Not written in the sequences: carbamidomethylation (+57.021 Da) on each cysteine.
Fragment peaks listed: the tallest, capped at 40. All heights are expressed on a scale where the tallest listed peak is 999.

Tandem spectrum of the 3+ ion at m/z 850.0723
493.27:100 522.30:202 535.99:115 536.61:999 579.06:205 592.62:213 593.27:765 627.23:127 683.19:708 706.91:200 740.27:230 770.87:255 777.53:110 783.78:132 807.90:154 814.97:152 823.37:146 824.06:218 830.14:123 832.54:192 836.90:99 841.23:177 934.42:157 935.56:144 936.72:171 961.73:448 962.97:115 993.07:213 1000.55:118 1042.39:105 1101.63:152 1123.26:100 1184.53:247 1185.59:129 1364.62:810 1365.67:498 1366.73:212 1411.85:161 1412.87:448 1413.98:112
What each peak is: y9 (1123.26), y12 +PGS (1364.62), y12++ (683.19), y14++ +HI (807.90), y17++ +PPL (961.73), b5 (627.23), b8 +PPL (934.42), b9++ +H (536.61), b10 +I (1184.53), b10++ (593.27), b17++ (936.72), b18++ +Q (1000.55), b10 M+1 (1185.59), y12 M+1 (1365.67)
First choice: LSEHCPPLHIPGSMSEVQELCK (0.90)
PTMs: only the fixed ones
Precursor error: +1.2 ppm
Matched intensity: 55%
Bond coverage: 7 of 21
From protein: Troponin I, fast skeletal muscle (Tnni2, P13412)
Residues: 45-66
Specificity: one end was not made by the enzyme
Order not shown by the fragments: L1-C5, P6-L8, P11-S13, M14-V17, E19-K22

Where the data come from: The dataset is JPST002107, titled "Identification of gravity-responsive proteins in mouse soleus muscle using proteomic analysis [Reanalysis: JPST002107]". Species of origin: Mus musculus. Sample details: strain: C57BL/6J; material: soleus muscle; treatment: hypergravity. Peptides were produced with trypsin as the protease. For these measurements the instrument was LTQ Orbitrap Elite. Fragment masses are of low resolution, good to about 0.5 m/z.